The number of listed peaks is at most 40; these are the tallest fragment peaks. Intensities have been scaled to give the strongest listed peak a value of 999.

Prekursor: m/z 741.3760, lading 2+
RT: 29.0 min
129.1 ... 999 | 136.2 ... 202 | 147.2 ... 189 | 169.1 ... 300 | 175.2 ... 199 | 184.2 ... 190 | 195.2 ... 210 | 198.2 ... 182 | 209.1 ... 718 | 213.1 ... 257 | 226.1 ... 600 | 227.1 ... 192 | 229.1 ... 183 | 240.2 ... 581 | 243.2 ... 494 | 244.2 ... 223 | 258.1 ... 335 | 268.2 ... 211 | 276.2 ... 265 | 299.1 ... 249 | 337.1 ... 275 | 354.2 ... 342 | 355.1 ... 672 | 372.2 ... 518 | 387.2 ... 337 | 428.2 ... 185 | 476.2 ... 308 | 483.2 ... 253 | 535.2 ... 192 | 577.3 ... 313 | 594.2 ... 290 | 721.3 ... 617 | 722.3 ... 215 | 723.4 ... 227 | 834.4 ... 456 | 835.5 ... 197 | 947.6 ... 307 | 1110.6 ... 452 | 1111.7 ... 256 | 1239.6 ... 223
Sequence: NKEYLLGSTAEEK
Probability correct: 99%
Not ruled out: n/a
PTMs: none
Molecular formula: C64H104N16O24
Mass error: -2.4 ppm
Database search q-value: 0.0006
Protein's organism: Homo sapiens
Measured neutral mass: 1480.737 Da
Cleavage: one end was not made by the enzyme
Order taken from the database: N1-K2, G7-S8, A10-E11
Labelled peaks:
129.1 y1-H2O
136.2 immonium Y
147.2 y1
226.1 b2-NH3
243.2 b2
258.1 y2-H2O
276.2 y2
354.2 b3-H2O
355.1 b3-NH3
372.2 b3
387.2 y3-H2O
476.2 y4
535.2 b4
577.3 y5
721.3 y7
722.3 y7 M+1
834.4 y8
835.5 y8 M+1
947.6 y9
1110.6 y10
1111.7 y10 M+1
1239.6 y11

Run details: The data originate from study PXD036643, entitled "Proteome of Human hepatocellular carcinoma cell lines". The biological source of the sample is Homo sapiens. Experimental condition: run type: fraction series; strain: HCCLM3; material: cultured cells; health: hepatocellular carcinoma; medium: DMEM with 10% fetal bovine serum; extract: whole-cell lysate tryptic peptides, high-pH reversed-phase fractionated; fraction: 1. For digestion, trypsin was used. Acquisition details: instrument Q Exactive HF, fragmentation HCD. The fragment scans are low resolution (about ±0.5 m/z).